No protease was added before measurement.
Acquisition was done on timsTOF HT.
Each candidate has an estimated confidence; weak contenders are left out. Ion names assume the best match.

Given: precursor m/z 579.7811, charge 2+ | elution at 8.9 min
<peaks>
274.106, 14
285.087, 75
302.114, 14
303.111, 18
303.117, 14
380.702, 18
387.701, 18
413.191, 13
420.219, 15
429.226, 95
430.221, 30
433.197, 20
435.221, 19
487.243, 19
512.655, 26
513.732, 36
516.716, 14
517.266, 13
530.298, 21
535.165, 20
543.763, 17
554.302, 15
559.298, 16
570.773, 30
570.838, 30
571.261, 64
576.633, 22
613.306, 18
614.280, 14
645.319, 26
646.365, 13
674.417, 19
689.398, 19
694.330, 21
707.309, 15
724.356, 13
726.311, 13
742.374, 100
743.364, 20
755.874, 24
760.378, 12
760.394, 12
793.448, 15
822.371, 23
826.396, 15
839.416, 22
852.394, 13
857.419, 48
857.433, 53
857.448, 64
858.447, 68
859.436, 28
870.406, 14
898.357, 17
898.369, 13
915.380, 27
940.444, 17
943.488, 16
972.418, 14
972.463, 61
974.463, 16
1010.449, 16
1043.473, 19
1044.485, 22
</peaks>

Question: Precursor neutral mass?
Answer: From (m/z − 1.00728) × 2 we get 1157.548 Da.

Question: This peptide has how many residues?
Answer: A total of 10 residues.

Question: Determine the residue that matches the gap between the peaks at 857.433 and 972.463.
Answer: The gap amounts to 115.030; the matching residue is aspartate (D) at residue mass 115.027.

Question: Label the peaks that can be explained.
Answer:
m/z 302.11: b2
m/z 380.70: y7++
m/z 420.22: y8-H2O++
m/z 429.23: y8++
m/z 513.73: b9-NH3++
m/z 517.27: y5
m/z 570.77: parent-H2O++
m/z 571.26: parent-NH3++
m/z 614.28: internal PDKTGD
m/z 726.31: b6-NH3
m/z 742.37: y7-H2O
m/z 743.36: y7-NH3
m/z 760.38: y7
m/z 839.42: y8-H2O
m/z 857.43: y8
m/z 898.36: b8-NH3
m/z 915.38: b8
m/z 972.46: y9
m/z 1043.47: b9
m/z 1044.49: b9 iso1

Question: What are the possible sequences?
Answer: WDPDKTGDKP (99%)

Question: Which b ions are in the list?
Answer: b2, b8 and b9.

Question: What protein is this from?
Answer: Succinate dehydrogenase [ubiquinone] iron-sulfur subunit, mitochondrial (Sdhb, Q9CQA3), residues 49 to 58.

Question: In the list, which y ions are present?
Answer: y5, y7, y8 and y9.

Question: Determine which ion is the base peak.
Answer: The identity of the m/z 742.374 peak is y7-H2O: the last 7 residues (DKTGDKP), charge 1+ after loss of water.